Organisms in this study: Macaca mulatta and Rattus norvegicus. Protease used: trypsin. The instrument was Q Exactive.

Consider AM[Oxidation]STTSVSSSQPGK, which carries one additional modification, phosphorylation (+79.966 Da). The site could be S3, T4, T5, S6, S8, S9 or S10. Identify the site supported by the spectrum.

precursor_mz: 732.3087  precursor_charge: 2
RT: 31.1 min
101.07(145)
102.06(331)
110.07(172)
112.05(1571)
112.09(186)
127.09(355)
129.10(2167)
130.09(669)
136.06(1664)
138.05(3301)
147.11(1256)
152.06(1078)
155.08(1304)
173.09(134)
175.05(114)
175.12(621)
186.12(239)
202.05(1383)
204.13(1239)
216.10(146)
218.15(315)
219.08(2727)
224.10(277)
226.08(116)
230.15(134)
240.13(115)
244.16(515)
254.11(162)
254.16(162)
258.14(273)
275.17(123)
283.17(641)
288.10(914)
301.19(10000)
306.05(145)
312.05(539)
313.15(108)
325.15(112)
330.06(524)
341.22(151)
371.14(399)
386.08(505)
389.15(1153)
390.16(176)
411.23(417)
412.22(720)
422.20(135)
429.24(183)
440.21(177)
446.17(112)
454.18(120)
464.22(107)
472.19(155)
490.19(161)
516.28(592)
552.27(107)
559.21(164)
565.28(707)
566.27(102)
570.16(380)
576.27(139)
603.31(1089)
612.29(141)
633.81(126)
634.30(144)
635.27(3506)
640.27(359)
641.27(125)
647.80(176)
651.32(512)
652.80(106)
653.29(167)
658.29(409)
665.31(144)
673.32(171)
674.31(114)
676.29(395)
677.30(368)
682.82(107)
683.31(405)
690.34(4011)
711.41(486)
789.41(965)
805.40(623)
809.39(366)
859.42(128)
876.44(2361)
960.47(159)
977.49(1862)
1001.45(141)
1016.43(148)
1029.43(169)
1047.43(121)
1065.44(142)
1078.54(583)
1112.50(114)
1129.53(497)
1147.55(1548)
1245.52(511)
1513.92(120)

The location is S3: AM[Oxidation]S[Phospho]TTSVSSSQPGK. For b3 at 386.08 and y11 at 1078.54, S3 gives a match and placement on T4 gives none. The signal assigned to b3 at 386.08, y10 at 977.49 and y11 at 1078.54 is compatible with S3 and not with T5. The assignment to S3 agrees with y9 at 876.44, y10 at 977.49 and y11 at 1078.54, while the assignment to S6 does not.

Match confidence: 99%
Annotated peaks: 147.11 (y1), 204.13 (y2), 301.19 (y3), 429.24 (y4), 516.28 (y5), 603.31 (y6), 690.34 (y7), 789.41 (y8), 876.44 (y9), 977.49 (y10), 1078.54 (y11), 219.08 (b2), 386.08 (b3), 129.10 (y1-H2O), 130.09 (y1-NH3), 186.12 (y2-H2O), 283.17 (y3-H2O), 411.23 (y4-H2O), 412.22 (y4-NH3), 673.32 (y7-NH3), 859.42 (y9-NH3), 1147.55 (y12-H3PO4), 647.80 (y13-H3PO4++), 155.08 (b2-CH4SO), 288.10 (b3-H3PO4), 389.15 (b4-H3PO4), 490.19 (b5-H3PO4), 570.16 (b5-H2O), 676.29 (b7-H3PO4), 1065.44 (b11-H3PO4), 683.31 (precursor-H3PO4++), 216.10 (int(SQ)), 390.16 (int(SSSQ)), 101.07 (imm. Q)